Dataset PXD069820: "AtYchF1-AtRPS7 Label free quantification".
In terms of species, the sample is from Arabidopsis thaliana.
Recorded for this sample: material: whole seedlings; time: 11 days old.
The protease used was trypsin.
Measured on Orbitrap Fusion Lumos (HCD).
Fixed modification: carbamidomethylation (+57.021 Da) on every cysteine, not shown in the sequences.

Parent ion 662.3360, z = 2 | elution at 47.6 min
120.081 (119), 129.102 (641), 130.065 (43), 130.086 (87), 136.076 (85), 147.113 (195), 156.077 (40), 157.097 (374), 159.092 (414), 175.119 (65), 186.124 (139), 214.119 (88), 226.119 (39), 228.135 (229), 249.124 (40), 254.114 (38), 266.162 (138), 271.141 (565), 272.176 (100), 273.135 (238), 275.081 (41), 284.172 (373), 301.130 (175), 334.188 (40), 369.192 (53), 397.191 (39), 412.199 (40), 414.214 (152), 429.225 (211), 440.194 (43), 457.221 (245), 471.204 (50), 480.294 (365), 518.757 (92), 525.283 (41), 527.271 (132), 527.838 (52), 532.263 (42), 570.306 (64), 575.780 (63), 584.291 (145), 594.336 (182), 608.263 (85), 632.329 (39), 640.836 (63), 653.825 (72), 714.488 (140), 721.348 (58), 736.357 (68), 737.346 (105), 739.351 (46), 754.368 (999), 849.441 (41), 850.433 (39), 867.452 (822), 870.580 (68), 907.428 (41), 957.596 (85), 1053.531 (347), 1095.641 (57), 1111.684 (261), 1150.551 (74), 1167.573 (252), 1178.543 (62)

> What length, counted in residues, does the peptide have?
10 residues in total.

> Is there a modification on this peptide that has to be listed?
Yes, the following: carbamylation on the N-terminus.

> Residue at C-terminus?
Residue: lysine (K).

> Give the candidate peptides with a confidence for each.
(carb)-INWICNPVHK - 85%

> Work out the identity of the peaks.
129.10: a1 | 130.09: y1-NH3 | 147.11: y1 | 157.10: b1 | 159.09: W immonium | 254.11: b2-NH3 | 266.16: y2-H2O | 271.14: b2 | 273.14: internal NW-CO | 275.08: internal CN | 284.17: y2 | 301.13: internal NW | 334.19: internal PVH | 414.21: internal NWI | 429.23: a3 | 440.19: b3-NH3 | 457.22: b3 | 471.20: internal CNPV | 480.29: y4 | 518.76: y8-NH3^2 | 527.27: y8^2 | 570.31: b4 | 575.78: y9-NH3^2 | 584.29: y9^2 | 594.34: y5 | 653.83: p-NH3^2 | 737.35: y6-NH3 | 754.37: y6 | 850.43: y7-NH3 | 867.45: y7 | 1053.53: y8 | 1150.55: y9-NH3 | 1167.57: y9